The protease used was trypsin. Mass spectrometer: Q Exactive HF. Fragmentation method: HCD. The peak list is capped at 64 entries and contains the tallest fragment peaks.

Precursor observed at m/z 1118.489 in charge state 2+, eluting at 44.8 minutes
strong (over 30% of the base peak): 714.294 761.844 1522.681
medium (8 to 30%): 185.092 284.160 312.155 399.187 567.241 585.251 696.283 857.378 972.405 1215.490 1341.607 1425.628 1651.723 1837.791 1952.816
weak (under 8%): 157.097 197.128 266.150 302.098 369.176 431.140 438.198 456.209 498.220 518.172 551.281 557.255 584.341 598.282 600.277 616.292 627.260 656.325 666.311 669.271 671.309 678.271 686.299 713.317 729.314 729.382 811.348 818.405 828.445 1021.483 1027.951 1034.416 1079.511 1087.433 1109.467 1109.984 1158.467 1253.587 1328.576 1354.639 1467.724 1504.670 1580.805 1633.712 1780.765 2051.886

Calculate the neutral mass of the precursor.
Subtract 1.00728 from the m/z and multiply the result by 2: 2234.963 Da.

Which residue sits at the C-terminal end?
Tyrosine (Y).

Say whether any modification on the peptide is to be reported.
Modifications to report: none.

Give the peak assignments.
a2 (157.097), b2 (185.092), int. PV (197.128), b3-18 (266.150), b3 (284.160), int. DGE (302.098), int. PVD (312.155), int. PVDG (369.176), b4 (399.187), int. DGEE (431.140), b5-18 (438.198), b5 (456.209), int. PVDGE (498.220), int. PPIGAD (551.281), a6 (557.255), b6-18 (567.241), b6 (585.251), y4 (600.277), int. PVDGEE (627.260), a7 (686.299), b7-18 (696.283), y12^2+ (713.317), b7 (714.294), y5 (729.314), y13^2+ (761.844), b8 (811.348), y6 (857.378), y7 (972.405), b10 (1021.483), b19^2+ (1027.951), y8 (1087.433), precursor-17^2+ (1109.984), y9 (1158.467), y10 (1215.490), y11 (1328.576), y12 (1425.628), y13-18 (1504.670), y13 (1522.681), y14-18 (1633.712), y14 (1651.723), y15 (1780.765), y16 (1837.791), y17 (1952.816), y18 (2051.886)

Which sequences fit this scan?
SPVDGEEPPIGADDQERFDY
Posterior probability: 0.99

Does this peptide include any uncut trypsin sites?
Total missed: 1 (after R17).